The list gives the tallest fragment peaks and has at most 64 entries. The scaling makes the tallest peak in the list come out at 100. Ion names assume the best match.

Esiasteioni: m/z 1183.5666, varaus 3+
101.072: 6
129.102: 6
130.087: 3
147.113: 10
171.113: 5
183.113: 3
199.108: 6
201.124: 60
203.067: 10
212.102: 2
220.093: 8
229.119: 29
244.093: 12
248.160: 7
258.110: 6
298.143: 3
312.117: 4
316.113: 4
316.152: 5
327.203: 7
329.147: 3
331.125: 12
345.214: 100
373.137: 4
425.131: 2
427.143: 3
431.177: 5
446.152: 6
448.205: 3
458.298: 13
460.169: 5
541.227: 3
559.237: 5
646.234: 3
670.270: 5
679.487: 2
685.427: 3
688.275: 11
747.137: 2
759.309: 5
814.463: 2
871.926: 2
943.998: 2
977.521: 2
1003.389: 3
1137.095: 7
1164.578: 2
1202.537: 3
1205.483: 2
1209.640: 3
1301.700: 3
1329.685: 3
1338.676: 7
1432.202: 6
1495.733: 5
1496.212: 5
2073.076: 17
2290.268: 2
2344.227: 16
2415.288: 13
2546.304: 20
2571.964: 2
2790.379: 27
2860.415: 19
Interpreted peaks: immonium Q (101.072), y1-H2O (129.102), y1-NH3 (130.087), y1 (147.113), int(PT-CO) (171.113), int(PT) (199.108), a2 (201.124), int(SD) (203.067), int(PN) (212.102), b2 (229.119), int(DQ) (244.093), y2 (248.160), int(QE) (258.110), b3-H2O (298.143), int(EAD) (316.113), b3 (316.152), y3-H2O (327.203), int(QEA) (329.147), int(SDQ) (331.125), y3 (345.214), int(DQE) (373.137), b4 (431.177), y4 (458.298), int(SDQE) (460.169), b5-H2O (541.227), b5 (559.237), b6-H2O (670.270), y6 (685.427), b6 (688.275), b7 (759.309), y7 (814.463), y16++ (943.998), y8 (977.521), b9 (1003.389), y19++ (1137.095), b11 (1205.483), y11 (1301.700), y23-NH3++ (1329.685), y26++ (1495.733), y17 (2073.076), y20 (2344.227), y21 (2415.288), y22 (2546.304), y24 (2790.379)
Assignment: DLSDQEADEMAASIWESVNRPNLYENILPTK
Probability correct: 0.99
PTMs: none
Elemental formula: C153H238N40O55S
Precursor error: +0.1 ppm
Share of listed intensity explained: 85%
Bonds covered: 20 of 30
Source protein: Pantothenate kinase (coaA, P54556)
Protein positions: 266-296
Organism: Bacillus subtilis
Observed mass: 3547.678 Da
Stretches of unproven order: D1-L2, D8-E9, S13-I14, E16-R20, P21-L23, N26-I27

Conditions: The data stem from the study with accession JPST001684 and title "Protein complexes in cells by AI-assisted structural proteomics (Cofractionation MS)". The sample derives from Bacillus subtilis subsp. subtilis str. 168. Experimental condition: strain: 168. Proteolytic enzyme: trypsin. The peptides were measured on Q Exactive.